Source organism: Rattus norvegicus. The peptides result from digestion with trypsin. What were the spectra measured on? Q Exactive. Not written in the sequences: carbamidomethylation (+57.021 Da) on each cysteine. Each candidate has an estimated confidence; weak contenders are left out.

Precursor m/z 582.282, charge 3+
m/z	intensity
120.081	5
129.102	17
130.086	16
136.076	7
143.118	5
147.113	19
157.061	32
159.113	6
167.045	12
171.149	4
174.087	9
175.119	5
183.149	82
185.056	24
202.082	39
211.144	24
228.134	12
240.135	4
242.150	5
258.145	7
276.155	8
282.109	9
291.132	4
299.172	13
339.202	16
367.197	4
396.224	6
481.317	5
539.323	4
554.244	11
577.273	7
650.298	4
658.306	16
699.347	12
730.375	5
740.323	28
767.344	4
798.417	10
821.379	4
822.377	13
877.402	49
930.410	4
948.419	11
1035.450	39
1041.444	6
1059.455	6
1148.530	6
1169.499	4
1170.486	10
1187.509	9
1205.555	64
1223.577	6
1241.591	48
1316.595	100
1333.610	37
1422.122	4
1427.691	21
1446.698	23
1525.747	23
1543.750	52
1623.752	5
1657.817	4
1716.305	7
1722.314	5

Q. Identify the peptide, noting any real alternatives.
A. SNPIQGLSAHWDYEK
Estimated confidence: 99%

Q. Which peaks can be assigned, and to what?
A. 129.102 [y1-H2O], 130.086 [y1-NH3], 136.076 [imm. Y], 147.113 [y1], 174.087 [a2], 183.149 [int(PI-CO)], 185.056 [b2-NH3], 202.082 [b2], 211.144 [int(PI)], 242.150 [int(IQ)], 258.145 [y2-H2O], 276.155 [y2], 282.109 [b3-NH3], 299.172 [int(IQG)], 339.202 [int(PIQ)], 396.224 [int(PIQG)], 554.244 [y4], 658.306 [y11-H2O(2+)], 740.323 [y5], 930.410 [y7-H2O], 948.419 [y7], 1035.450 [y8], 1148.530 [y9], 1205.555 [y10], 1316.595 [y11-NH3], 1333.610 [y11], 1446.698 [y12], 1525.747 [y13-H2O], 1543.750 [y13]
Probably co-isolated: KPVVDCVVSVPSFYTDAERR/4 at m/z 581.80, with 175.119 [y1], 699.347 [b6], 798.417 [b7], 1241.591 [y10], 1427.691 [y12]